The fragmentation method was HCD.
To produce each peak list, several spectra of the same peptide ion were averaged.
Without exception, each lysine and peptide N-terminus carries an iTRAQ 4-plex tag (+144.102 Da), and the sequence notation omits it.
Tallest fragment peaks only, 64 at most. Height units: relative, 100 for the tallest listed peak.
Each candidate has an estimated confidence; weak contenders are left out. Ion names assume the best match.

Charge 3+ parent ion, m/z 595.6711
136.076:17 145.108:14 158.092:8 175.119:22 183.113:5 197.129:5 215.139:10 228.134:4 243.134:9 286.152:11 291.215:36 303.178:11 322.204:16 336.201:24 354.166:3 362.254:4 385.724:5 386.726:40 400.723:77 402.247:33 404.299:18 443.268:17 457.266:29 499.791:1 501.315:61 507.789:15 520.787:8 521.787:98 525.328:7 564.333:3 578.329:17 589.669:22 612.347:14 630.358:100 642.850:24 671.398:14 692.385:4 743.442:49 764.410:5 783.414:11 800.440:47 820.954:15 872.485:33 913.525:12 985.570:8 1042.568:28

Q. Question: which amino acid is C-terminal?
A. The residue is arginine (R).

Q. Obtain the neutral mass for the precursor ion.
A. It comes to 1783.991 Da, via (m/z − 1.00728) × 3.

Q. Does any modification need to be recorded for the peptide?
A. None to report.

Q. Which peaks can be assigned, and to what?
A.
175.119,y1 +R
303.178,y2 +Q
402.247,y3 +V
501.315,y4 +V
630.358,y5 +E
743.442,y6 +I
872.485,y7 +E
985.570,y8 +I
764.410,y12++
671.398,b4
336.201,b4++
800.440,b5 +E
400.723,b5++
913.525,b6 +I
457.266,b6++
1042.568,b7 +E
521.787,b7++
578.329,b8++ +I
642.850,b9++ +E
692.385,b10++ +V
158.092,y1-NH3
286.152,y2-NH3
612.347,y5-H2O
525.328,b3-NH3
783.414,b5-NH3
589.669,parent-H2O+++
215.139,internal-EI-CO
228.134,internal-VQ
243.134,internal-EI
145.108,cleaved tag

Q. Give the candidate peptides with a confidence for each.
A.
- IRQEEIEIEVVQR, 0.99